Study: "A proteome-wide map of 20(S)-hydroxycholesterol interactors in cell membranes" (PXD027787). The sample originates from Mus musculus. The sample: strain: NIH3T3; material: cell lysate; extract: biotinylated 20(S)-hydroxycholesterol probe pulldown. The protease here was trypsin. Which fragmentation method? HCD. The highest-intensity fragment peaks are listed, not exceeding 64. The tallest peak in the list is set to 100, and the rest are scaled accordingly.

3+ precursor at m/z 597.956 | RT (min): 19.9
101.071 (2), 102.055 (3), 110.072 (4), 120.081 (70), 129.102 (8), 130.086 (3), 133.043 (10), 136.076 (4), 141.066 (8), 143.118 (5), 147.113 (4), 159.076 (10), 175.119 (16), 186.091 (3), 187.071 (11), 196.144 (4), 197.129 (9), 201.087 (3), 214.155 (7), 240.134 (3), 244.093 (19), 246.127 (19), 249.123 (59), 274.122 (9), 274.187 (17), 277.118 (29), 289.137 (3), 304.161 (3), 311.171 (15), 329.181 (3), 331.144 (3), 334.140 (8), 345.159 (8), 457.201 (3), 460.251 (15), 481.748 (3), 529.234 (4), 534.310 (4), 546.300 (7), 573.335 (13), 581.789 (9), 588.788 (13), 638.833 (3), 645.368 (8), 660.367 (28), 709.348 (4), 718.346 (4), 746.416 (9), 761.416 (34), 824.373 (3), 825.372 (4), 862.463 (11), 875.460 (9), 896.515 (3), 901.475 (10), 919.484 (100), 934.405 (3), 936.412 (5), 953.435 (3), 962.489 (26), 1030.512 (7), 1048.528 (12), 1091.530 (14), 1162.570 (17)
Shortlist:
1. ADGLC(cam)LAESETVNKER - near certain, 99%
Chemical formula: C72H122N22O29S; From protein: Ankyrin repeat and LEM domain-containing protein 2 (Ankle2, Q6P1H6); Position in protein: 290-305; Observed mass: 1790.846 Da; Stretches of unproven order: A1-D2, C5-L6, N13-K14
Identified fragments: immonium E at 102.055, immonium C(cam) at 133.043, a2 at 159.076, y1 at 175.119, b2 at 187.071, b3 at 244.093, y2 at 304.161, int. GLC(cam) at 331.144, int. C(cam)LA at 345.159, y8(2+) at 481.748, y4 at 546.300, y10(2+) at 581.789, y5 at 645.368, y12-H2O(2+) at 709.348, y12(2+) at 718.346, y6 at 746.416, y7 at 875.460, y8 at 962.489, y9 at 1091.530, y10 at 1162.570